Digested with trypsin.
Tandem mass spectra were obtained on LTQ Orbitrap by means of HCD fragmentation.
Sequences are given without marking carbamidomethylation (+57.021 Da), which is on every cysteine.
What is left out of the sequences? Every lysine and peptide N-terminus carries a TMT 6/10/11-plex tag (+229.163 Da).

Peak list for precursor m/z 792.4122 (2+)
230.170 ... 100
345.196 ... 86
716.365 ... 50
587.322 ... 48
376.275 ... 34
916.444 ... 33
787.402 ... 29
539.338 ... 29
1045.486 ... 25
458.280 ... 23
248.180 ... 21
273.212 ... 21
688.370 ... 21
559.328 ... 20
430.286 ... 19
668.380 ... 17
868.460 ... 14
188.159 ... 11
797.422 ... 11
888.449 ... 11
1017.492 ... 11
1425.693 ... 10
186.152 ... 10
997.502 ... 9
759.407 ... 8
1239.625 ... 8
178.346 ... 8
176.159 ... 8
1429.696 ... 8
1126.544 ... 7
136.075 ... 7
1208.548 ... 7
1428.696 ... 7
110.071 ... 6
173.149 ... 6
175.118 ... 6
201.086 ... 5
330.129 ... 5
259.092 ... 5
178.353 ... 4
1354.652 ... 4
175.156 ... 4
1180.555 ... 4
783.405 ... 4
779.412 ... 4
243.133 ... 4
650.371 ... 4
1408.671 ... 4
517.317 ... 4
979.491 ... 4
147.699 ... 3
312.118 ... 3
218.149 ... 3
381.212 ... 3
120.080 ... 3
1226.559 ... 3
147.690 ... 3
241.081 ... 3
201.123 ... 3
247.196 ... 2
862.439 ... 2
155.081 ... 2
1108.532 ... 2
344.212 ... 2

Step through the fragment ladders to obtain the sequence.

The 2+ precursor ion, m/z 792.4122, has neutral mass 1582.810 Da.

y series, C-terminal end first, starting from the mass of water plus a proton (19.018):
y1 376.275: +357.257 = K(+229.16)
y2 539.338: +163.063 = Y
y3 668.380: +129.042 = E
y4 797.422: +129.042 = E
y5 868.460: +71.038 = A
y6 997.502: +129.042 = E
y7 1126.544: +129.042 = E
y8 1239.625: +113.081 = L/I
From the last y ion to the whole peptide (MH+): 344.19 = D with the terminal +229.16

Series: b; read from: N-terminus; start: a proton (1.007):
b1 345.196: +344.189 = D with the terminal +229.16
b2 458.280: +113.084 = L/I
b3 587.322: +129.042 = E
b4 716.365: +129.043 = E
b5 787.402: +71.037 = A
b6 916.444: +129.042 = E
b7 1045.486: +129.042 = E
b8 1208.548: +163.062 = Y
Between the last b ion and the whole peptide (MH+ - H2O): 357.26 = K(+229.16)

The assignment is DLEEAEEYK, and calculation gives its mass as 1582.813 Da. The masses do not tell L from I, so that choice is not read from the ladders.

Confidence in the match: 99%
Fragment assignments: 136.075 imm(Y); 201.086 int EA; 230.170 whole tag; 241.081 int EE-18; 243.133 int LE; 259.092 int EE; 312.118 int EEA-18; 330.129 int EEA; 345.196 b1; 376.275 y1; 430.286 a2; 458.280 b2; 539.338 y2; 559.328 a3; 587.322 b3; 650.371 y3-18; 668.380 y3; 688.370 a4; 716.365 b4; 759.407 a5; 779.412 y4-18; 783.405 prec-18^2; 787.402 b5; 797.422 y4; 868.460 y5; 888.449 a6; 916.444 b6; 979.491 y6-18; 997.502 y6; 1017.492 a7; 1045.486 b7; 1108.532 y7-18; 1126.544 y7; 1180.555 a8; 1208.548 b8; 1239.625 y8